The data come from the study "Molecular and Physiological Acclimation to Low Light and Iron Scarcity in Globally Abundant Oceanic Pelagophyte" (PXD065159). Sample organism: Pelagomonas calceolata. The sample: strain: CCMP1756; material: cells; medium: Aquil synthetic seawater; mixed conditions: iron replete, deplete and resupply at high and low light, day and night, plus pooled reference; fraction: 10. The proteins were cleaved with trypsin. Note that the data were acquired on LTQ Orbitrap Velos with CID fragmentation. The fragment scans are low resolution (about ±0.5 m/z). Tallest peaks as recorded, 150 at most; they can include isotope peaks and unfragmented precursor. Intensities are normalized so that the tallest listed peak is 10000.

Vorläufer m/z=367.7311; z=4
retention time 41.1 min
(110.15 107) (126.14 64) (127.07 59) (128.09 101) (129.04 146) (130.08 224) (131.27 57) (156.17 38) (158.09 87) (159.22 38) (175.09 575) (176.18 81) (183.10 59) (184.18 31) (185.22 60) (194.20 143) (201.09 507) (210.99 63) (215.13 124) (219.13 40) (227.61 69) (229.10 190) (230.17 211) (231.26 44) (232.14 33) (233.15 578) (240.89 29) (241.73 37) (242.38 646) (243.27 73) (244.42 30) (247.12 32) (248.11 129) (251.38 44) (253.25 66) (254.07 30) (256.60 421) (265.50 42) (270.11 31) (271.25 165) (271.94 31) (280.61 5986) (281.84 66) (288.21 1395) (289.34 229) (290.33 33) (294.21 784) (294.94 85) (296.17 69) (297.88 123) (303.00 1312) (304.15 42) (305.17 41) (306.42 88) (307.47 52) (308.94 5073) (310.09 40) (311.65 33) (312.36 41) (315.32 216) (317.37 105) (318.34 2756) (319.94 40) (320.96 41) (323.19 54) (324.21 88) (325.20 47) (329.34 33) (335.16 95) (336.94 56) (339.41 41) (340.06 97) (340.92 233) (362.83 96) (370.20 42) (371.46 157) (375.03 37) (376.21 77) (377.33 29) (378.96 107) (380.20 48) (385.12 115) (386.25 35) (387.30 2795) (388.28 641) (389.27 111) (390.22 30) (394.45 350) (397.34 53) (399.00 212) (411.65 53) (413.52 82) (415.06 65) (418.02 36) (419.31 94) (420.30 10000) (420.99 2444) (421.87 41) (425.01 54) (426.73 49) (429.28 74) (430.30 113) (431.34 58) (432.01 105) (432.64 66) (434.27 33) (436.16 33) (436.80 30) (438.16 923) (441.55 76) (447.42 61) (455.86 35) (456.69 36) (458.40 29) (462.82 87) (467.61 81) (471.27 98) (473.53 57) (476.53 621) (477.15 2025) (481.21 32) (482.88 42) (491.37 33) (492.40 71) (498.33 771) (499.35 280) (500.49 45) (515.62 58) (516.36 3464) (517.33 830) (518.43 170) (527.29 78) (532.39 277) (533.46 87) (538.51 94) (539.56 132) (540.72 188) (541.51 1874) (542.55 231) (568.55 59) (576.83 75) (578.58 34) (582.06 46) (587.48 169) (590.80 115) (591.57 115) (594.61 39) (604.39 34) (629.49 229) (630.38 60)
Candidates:
1. [TMT6plex]-K[TMT6plex]HDLEVIR (near certain, 99%)
Mods: a TMT 6/10/11-plex tag on the N-terminus and a TMT 6/10/11-plex tag on K1 | Chemical formula: C60[13C]8H116N16[15N]2O17 | Precursor error: -1.5 ppm | Cleavages seen: 5 of 7 | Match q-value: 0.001 | Residues whose order the peaks leave open: K1-D3
Ions assigned: y1 +R = 175.09, y2 +I = 288.21, y3 +V = 387.30, y4 +E = 516.36, y5 +L = 629.49, y5^2 = 315.32, b3^2 +[TMT6plex]-K[TMT6plex]HD = 420.30, b4^2 +L = 477.15, b4^3 = 318.34, b5^2 +E = 541.51, y4-H2O = 498.33, y3+i = 388.28, y4-H2O+i = 499.35, y4+i = 517.33, y5+i = 630.38